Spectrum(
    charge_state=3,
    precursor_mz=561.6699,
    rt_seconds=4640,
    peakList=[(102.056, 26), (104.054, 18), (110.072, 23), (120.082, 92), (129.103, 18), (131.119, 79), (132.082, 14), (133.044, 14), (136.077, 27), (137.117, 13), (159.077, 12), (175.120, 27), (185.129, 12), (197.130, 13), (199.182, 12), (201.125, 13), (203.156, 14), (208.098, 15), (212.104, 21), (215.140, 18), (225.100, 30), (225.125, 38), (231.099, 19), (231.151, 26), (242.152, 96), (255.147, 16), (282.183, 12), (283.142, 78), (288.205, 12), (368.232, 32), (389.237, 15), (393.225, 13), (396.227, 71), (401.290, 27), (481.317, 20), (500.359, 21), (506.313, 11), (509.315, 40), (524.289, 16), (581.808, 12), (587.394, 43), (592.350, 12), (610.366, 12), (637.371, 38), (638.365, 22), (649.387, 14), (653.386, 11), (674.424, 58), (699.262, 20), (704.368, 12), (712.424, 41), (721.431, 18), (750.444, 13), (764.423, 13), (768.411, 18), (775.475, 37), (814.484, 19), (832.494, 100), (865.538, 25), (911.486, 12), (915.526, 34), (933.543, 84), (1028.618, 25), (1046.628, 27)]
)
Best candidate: LQPGGALLTGTSSVLLR
How sure: 0.99
Matched intensity: 59%; Cleavages seen: 13 of 16; Taxon: Homo sapiens; Precursor neutral mass: 1681.988 Da
Labelled peaks: int. TG (159.08) | y(1) (175.12) | int. AL (185.13) | int. LT-H2O (197.13) | int. PGG (212.10) | int. LT (215.14) | b(2)-NH3 (225.13) | b(2) (242.15) | int. QPG (283.14) | y(2) (288.21) | a(4) (368.23) | b(4) (396.23) | y(3) (401.29) | y(4) (500.36) | int. PGGALL (509.32) | b(6) (524.29) | y(5) (587.39) | b(7) (637.37) | y(6) (674.42) | y(15)-H2O++ (712.42) | y(15)++ (721.43) | y(7) (775.48) | y(8)-H2O (814.48) | y(8) (832.49) | y(9)-H2O (915.53) | y(9) (933.54) | y(10)-H2O (1028.62) | y(10) (1046.63)

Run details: Organism of origin: Homo sapiens. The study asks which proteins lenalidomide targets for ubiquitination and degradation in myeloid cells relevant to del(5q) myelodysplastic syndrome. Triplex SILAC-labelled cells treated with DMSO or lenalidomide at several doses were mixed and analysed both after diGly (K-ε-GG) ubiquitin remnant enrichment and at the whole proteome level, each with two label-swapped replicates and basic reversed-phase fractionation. Sample conditions: extract: whole proteome; method: triplex SILAC (light/medium/heavy), basic reversed-phase fractionation, Q Exactive; silac mix: light DMSO, medium lenalidomide 1 uM, heavy lenalidomide 10 uM; fraction: 23. Digestion protease: trypsin. Fragmentation = HCD.